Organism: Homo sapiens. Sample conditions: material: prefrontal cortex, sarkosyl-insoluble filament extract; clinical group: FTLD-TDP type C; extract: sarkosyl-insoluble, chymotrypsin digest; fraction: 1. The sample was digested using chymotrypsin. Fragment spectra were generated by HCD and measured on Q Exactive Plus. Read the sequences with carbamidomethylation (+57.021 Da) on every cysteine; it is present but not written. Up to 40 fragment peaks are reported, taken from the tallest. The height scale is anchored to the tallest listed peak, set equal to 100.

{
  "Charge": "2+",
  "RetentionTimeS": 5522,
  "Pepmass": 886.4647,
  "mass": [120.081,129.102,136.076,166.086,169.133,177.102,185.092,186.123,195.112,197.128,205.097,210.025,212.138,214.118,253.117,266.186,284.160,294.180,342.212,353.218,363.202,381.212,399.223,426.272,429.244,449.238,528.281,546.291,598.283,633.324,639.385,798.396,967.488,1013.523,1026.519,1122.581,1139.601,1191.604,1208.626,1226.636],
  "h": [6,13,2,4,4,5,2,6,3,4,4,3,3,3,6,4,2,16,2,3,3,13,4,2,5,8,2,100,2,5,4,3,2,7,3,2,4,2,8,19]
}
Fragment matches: 166.09 is y1 | 253.12 is y2 | 449.24 is y4 | 546.29 is y5 | 633.32 is y6 | 214.12 is b2 | 342.21 is b3 | 429.24 is b4 | 639.39 is b6 | 1026.52 is b10 | 1139.60 is b11 | 1226.64 is b12 | 528.28 is y5-H2O | 1122.58 is b11-NH3 | 1208.63 is b12-H2O | 186.12 is a2 | 169.13 is int PV-CO | 185.09 is int SP | 195.11 is int PP | 197.13 is int PV | 284.16 is int PVS | 294.18 is int PPV | 381.21 is int SPPV | 399.22 is int SPIT | 426.27 is int KSPI | 598.28 is int PITGND | 120.08 is imm(F)
Top hit: NVKSPITGNDLSPPVSF - firm
Elemental formula: C79H126N20O26; Monoisotopic mass: 1770.9152 Da; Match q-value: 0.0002; Organism: Homo sapiens; Measured neutral mass: 1770.915 Da; Order not shown by the fragments: N1-V2, P5-I6, T7-D10, P14-V15